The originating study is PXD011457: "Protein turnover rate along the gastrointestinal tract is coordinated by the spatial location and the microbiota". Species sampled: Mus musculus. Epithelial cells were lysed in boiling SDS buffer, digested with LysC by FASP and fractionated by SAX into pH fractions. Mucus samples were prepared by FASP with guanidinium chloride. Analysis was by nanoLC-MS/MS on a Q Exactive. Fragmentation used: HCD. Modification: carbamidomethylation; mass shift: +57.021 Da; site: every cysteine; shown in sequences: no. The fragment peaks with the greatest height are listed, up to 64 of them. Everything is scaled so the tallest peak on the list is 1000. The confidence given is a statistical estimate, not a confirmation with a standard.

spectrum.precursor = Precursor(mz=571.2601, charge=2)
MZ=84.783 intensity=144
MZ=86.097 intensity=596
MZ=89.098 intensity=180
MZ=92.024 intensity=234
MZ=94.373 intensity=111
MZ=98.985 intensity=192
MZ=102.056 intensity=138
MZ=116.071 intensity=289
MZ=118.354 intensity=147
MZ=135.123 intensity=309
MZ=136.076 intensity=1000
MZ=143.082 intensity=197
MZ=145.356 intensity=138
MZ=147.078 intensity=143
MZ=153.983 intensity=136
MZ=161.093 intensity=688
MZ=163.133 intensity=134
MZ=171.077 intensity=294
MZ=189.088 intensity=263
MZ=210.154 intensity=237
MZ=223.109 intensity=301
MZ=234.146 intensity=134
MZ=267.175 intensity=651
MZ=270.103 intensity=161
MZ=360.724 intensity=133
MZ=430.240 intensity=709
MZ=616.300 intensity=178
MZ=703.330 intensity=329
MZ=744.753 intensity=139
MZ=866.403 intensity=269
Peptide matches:
1. TSSYSGEYGGK[+6.0201] (confidence 99%)
Elemental formula: C42[13C]6H70N12O20 | Calculated mass: 1140.5031 Da | Mass error: +2.3 ppm | Explained intensity: 59% | Protein: Zymogen granule membrane protein 16 (Zg16, Q8K0C5) | Residues: 23-33 | Taxon: Mus musculus
Annotation: {"y2": 210.154, "y3": 267.175, "y4": 430.240, "y6": 616.300, "y7": 703.330, "y8": 866.403, "b2": 189.088, "y1-H2O": 135.123, "b2-H2O": 171.077, "a2": 161.093, "imm. E": 102.056, "imm. Y": 136.076}